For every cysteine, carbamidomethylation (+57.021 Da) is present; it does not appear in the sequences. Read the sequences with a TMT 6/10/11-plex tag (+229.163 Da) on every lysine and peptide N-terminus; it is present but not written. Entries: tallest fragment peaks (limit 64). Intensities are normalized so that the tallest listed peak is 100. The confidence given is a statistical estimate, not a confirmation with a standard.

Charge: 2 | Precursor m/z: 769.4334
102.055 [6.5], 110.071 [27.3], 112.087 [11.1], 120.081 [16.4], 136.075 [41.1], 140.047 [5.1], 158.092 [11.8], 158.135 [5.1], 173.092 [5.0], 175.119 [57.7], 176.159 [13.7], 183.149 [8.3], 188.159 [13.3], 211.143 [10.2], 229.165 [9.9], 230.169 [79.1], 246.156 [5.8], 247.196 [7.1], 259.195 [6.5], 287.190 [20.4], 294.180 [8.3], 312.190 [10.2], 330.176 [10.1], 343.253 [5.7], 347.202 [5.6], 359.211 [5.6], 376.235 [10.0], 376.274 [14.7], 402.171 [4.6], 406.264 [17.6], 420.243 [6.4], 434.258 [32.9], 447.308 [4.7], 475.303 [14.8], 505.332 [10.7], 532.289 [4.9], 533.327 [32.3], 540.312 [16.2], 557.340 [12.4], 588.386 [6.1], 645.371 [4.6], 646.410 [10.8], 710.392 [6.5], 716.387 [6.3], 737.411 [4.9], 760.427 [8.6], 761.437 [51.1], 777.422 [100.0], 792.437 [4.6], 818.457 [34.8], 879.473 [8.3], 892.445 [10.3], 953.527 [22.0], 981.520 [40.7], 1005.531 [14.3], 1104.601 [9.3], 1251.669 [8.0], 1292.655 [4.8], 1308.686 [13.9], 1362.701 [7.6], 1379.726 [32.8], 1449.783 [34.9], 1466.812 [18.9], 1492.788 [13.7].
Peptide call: GFVLDGYPLTAR
Confidence: 99%
Not ruled out: none
PTMs: only the fixed ones | Theoretical neutral mass: 1536.8503 Da | Intensity explained: 69% | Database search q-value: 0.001 | From protein: Uncharacterized protein (NEMVEDRAFT_v1g188080, A7SC73) | Protein positions: 284-295 | Specificity: one end was not made by the enzyme | Residues the ladder does not order: P8-L9
Ion assignments: 175.119 y1 | 246.156 y2 | 347.202 y3 | 557.340 y5 | 777.422 y7 | 892.445 y8 | 1005.531 y9 | 1104.601 y10 | 1251.669 y11 | 287.190 b1 | 434.258 b2 | 533.327 b3 | 646.410 b4 | 761.437 b5 | 818.457 b6 | 981.520 b7 | 158.092 y1-NH3 | 330.176 y3-NH3 | 540.312 y5-NH3 | 259.195 a1 | 406.264 a2 | 505.332 a3 | 953.527 a7 | 760.427 precursor-H2O^2+ | 173.092 int(TA) | 183.149 int(PL-CO) | 211.143 int(PL) | 294.180 int(PLT-H2O) | 312.190 int(PLT) | 112.087 imm. R-NH3 | 120.081 imm. F | 136.075 imm. Y | 230.169 tag ion

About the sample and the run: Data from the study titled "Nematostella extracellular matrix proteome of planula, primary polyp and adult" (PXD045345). The sample was taken from Nematostella vectensis. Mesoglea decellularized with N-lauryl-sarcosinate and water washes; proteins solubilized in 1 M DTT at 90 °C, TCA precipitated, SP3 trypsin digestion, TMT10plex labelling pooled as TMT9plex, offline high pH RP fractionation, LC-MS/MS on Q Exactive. Experimental condition: material: decellularized mesoglea (extracellular matrix). Proteolytic enzyme: trypsin. Instrument = Q Exactive.